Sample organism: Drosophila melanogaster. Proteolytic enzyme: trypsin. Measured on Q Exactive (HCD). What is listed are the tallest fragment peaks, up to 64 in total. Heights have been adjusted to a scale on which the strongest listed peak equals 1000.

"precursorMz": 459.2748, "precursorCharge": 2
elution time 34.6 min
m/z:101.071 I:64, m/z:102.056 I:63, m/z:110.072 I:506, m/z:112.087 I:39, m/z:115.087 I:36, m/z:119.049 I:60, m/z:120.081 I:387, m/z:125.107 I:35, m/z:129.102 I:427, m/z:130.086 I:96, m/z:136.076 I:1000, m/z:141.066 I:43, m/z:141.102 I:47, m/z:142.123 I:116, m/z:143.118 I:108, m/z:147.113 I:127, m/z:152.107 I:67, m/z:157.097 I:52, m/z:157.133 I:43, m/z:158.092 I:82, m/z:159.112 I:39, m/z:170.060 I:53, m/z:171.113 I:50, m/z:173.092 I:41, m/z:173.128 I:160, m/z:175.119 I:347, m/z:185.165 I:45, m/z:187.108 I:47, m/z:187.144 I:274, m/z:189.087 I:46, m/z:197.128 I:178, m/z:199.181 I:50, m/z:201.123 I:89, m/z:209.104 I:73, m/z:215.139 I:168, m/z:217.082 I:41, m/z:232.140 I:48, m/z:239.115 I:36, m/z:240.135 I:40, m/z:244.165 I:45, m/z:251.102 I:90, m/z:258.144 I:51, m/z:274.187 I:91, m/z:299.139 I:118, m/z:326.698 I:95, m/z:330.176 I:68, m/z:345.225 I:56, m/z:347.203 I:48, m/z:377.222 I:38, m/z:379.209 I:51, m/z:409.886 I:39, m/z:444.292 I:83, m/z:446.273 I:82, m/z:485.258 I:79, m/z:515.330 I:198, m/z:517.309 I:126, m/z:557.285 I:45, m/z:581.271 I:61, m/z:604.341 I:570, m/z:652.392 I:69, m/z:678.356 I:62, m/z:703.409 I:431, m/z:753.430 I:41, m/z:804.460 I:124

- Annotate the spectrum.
  y6 (604.341); y7 (703.409); y1 (175.119); a2 (187.144); b2-H2O (197.128); b2 (215.139); y5 (517.309); y8 (804.460); y4 (446.273); y1-NH3 (158.092); y3-NH3 (330.176); VSA internal (258.144); y3 (347.203); VSA-H2O internal (240.135); imm(R-NH3) (112.087)

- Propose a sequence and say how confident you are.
  LTVSAVTAR, confident

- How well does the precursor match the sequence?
  The error is +0.9 ppm relative to the theoretical m/z of 459.2744.

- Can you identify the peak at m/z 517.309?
  m/z 517.309: y5, the last 5 residues (AVTAR), charge 1+.

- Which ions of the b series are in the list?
  b2.

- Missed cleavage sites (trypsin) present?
  Missed cleavages: none.